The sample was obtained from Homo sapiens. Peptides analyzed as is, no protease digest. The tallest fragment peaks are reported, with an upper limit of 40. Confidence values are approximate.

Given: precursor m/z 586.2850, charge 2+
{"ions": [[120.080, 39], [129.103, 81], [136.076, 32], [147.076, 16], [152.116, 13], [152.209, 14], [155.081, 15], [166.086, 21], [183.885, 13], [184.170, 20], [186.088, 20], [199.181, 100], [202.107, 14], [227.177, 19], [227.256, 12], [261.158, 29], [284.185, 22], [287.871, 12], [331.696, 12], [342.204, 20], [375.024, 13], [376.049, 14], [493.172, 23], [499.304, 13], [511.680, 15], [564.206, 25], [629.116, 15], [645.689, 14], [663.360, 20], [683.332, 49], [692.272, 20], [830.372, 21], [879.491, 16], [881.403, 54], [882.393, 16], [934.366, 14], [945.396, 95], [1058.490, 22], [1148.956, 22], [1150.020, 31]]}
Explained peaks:
261.158 y2 +NK
683.332 y6
830.372 y7 +M[Oxidation]
945.396 y8 +D
1058.490 y9 +L
227.177 b2 +LL
342.204 b3 +D
129.103 y1-H2O
881.403 y8-CH4SO
199.181 a2
120.080 imm(F)
Best match: LLDM[Oxidation]SSTFNK (prob. 0.99)
Mass error: -3.1 ppm
Bond coverage: 5 of 9
Taxon: Homo sapiens
Precursor neutral mass: 1170.555 Da
Residues whose order the peaks leave open: S5-F8, N9-K10